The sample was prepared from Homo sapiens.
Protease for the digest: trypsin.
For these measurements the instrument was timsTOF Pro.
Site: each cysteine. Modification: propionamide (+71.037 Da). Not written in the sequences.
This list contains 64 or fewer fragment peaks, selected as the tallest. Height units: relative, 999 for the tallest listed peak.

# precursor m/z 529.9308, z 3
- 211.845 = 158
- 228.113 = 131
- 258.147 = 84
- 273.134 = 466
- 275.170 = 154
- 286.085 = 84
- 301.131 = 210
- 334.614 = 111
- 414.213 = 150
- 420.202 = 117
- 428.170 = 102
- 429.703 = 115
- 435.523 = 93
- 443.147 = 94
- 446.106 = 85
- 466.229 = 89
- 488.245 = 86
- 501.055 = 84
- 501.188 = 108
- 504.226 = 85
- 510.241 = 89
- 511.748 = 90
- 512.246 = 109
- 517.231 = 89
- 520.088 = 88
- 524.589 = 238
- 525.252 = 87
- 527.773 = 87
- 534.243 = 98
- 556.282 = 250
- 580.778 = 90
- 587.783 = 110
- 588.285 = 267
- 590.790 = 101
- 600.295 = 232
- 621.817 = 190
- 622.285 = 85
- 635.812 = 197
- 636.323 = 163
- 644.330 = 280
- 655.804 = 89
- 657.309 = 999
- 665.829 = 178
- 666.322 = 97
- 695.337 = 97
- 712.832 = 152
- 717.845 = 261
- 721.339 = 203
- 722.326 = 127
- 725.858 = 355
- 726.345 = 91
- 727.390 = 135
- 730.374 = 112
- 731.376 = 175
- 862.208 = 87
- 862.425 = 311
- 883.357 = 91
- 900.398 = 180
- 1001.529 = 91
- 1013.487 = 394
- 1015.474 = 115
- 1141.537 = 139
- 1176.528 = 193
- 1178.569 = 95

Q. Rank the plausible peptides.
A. HYLCNRPVGSDQK 0.99

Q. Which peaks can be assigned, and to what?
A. b_11^2+ (657.309), a_2 (273.134), y_12^2+ (725.858), y_11^2+ (644.330), b_9^2+ (556.282), b_2 (301.131), b_12^2+ (721.339), y_11-17^2+ (635.812), y_2 (275.170), b_12-17^2+ (712.832), b_3 (414.213), b_6^2+ (429.703), y_7 (730.374), y_10^2+ (587.783), b_10-18^2+ (590.790), y_5 (534.243), y_5-17 (517.231), b_8^2+ (527.773), y_2-17 (258.147)

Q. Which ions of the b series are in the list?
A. b2, b3, b6, b8, b9, b11 and b12.

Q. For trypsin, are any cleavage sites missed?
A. None were missed.